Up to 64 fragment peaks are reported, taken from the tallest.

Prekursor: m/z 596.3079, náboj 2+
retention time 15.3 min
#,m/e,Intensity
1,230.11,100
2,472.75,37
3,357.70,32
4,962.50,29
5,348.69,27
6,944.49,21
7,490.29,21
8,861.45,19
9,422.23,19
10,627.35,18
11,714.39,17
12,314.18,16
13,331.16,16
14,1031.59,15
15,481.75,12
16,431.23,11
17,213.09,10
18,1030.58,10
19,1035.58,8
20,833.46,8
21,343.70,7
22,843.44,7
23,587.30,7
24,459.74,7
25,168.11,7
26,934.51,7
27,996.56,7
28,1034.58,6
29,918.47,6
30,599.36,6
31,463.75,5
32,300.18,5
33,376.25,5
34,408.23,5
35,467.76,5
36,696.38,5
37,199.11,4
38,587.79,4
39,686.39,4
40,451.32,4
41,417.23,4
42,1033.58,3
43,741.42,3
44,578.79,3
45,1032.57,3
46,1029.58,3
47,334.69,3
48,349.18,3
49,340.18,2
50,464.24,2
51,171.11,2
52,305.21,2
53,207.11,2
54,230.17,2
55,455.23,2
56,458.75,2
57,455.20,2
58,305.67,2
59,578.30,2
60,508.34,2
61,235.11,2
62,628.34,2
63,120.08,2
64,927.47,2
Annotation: 230.11 is y2; 331.16 is y3; 376.25 is b1; 490.29 is b2; 627.35 is b3; 714.39 is b4; 357.70 is b4²⁺; 861.45 is b5; 431.23 is b5²⁺; 962.50 is b6; 481.75 is b6²⁺; 213.09 is y2-NH3; 696.38 is b4-H2O; 348.69 is b4-H2O²⁺; 349.18 is b4-NH3²⁺; 843.44 is b5-H2O; 422.23 is b5-H2O²⁺; 944.49 is b6-H2O; 472.75 is b6-H2O²⁺; 599.36 is a3; 686.39 is a4; 833.46 is a5; 934.51 is a6; 587.30 is precursor-H2O²⁺; 587.79 is precursor-NH3²⁺; 171.11 is TP-CO internal; 199.11 is TP internal; 207.11 is SF-CO internal; 235.11 is SF internal; 120.08 is Imm-F; 305.21 is whole tag
Proposed peptide: (+304.21)-ANHSFTPN - very strong
Molecular formula: C46[13C]7H79N13[15N]2O16 | Precursor error: +0.6 ppm | Cleavages seen: 6 of 7 | Source protein: Histone-lysine N-methyltransferase SETD7 (Setd7, Q8VHL1) | Location: 295-302 | Taxon: Mus musculus | Specificity: one end was not made by the enzyme | Order taken from the database: P7-N8

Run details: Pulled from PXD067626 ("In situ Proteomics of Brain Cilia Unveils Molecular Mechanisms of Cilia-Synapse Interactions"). The material is from Mus musculus. The sample: extract: streptavidin-enriched biotinylated proteins; fraction: fraction 5. The proteins were cleaved with trypsin. Ions fragmented via HCD.